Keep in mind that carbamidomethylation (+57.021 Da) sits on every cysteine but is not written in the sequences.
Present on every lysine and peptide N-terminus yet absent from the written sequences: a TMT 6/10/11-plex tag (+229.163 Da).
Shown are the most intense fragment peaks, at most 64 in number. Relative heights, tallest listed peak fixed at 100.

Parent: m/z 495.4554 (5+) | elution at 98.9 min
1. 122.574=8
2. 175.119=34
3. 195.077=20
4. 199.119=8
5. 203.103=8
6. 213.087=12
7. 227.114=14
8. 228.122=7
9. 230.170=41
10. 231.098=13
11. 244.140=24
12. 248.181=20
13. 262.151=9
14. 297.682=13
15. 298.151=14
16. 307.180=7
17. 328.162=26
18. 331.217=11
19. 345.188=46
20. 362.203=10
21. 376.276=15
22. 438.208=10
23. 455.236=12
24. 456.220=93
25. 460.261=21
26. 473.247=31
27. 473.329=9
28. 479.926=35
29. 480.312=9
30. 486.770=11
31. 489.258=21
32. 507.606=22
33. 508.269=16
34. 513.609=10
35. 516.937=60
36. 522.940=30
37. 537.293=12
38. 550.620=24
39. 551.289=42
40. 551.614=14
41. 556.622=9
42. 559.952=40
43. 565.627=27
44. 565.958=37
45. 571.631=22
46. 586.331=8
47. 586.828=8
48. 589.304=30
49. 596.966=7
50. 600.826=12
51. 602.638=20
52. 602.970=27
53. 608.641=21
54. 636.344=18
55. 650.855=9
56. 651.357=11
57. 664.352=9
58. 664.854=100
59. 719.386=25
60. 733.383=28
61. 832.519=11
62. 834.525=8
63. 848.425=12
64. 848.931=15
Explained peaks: 175.119 y(1) | 262.151 y(2) | 331.217 b(1) | 460.261 b(2) | 589.304 b(3) | 486.770 b(6)^2 | 551.289 b(7)^2 | 600.826 b(8)^2 | 636.344 b(9)^2 | 664.854 b(10)^2 | 733.383 b(11)^2 | 489.258 b(11)^3 | 522.940 b(12)^3 | 848.425 b(13)^2 | 565.958 b(13)^3 | 608.641 b(14)^3 | 244.140 y(2)-18 | 122.574 y(2)-18^2 | 345.188 y(3)-64 | 473.247 y(4)-64 | 586.331 y(5)-64 | 230.170 whole tag | 848.931 b(13)^2+i
Peptide: TEELNREVAGHTEQLQM[Oxidation]SR (prob. 90%)
Modifications: oxidation on M17; Chemical formula: C98[13C]4H170N31[15N]O37S; Theoretical neutral mass: 2472.2230 Da; Protein match: Keratin, type I cytoskeletal 19 (KRT19, P08727); Organism: Homo sapiens; Order not shown by the fragments: L4-R6, L15-M17

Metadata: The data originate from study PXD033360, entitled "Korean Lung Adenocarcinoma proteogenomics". The sample was taken from Homo sapiens. Recorded for this sample: material: lung tissue; clinical group: never-smoker lung adenocarcinoma without EGFR or ALK alteration; extract: tryptic peptides, high-pH reversed-phase fraction, global proteome; fraction: 16. The digestion used trypsin. Peptides were fragmented with HCD and the spectra were recorded on Q Exactive.